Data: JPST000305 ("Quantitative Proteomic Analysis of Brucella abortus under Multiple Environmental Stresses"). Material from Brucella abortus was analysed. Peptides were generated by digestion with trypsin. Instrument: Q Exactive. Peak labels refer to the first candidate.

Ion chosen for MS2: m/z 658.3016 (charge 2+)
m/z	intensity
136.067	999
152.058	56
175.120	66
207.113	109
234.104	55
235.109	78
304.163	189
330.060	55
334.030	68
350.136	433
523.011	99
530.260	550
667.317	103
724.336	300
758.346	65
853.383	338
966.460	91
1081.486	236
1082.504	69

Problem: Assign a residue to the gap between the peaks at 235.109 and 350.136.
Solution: Gap 115.027: aspartate (D), residue mass 115.027.

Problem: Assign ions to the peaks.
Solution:
y1: 175.120
y2: 304.163
y4: 530.260
y5: 667.317
y6: 724.336
y7: 853.383
y8: 966.460
y9: 1081.486
b2: 235.109
b3: 350.136
a2: 207.113

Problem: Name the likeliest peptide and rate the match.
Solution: YADIEGHPEER
ID confidence: 99%

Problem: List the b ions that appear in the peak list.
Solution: b2 and b3.

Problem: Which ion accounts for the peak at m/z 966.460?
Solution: Identity of m/z 966.460: y8 - the last 8 residues (IEGHPEER), charge 1+.